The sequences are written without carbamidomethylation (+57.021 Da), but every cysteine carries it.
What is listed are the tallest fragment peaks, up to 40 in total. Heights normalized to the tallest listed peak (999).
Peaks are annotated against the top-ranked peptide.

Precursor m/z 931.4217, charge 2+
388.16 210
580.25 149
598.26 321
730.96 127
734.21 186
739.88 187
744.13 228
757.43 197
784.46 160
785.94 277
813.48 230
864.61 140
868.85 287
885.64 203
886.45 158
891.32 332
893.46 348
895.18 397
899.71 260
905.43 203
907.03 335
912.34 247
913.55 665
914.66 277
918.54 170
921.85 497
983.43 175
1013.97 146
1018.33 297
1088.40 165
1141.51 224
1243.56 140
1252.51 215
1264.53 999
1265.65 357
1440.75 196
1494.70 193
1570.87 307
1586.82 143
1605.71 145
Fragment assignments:
* 1141.51 = y9
* 1570.87 = y12
* 785.94 = y12(2+)
* 1088.40 = b8
* 1586.82 = b12
* 757.43 = y6-NH3
Top candidate: YQWDQGYFQQEIEK
Probability correct: 90%
Not ruled out: -
Error: -1.6 ppm; Explained intensity: 13%; Bond coverage: 4 of 13; Residues whose order the peaks leave open: Y1-Q2, W3-Q5, G6-F8, Q9-I12, E13-K14

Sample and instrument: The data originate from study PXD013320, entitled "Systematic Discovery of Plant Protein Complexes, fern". In terms of species, the sample is from Ceratopteris richardii. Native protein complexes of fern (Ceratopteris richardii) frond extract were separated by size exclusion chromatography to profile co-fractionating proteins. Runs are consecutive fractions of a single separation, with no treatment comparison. Experimental condition: run type: fraction series; material: frond extract; extract: native extract, size exclusion chromatography. Peptides were produced with trypsin as the protease. Mass spectrometer used: Orbitrap Fusion. Low-resolution MS/MS; allow 0.5 m/z on fragment masses.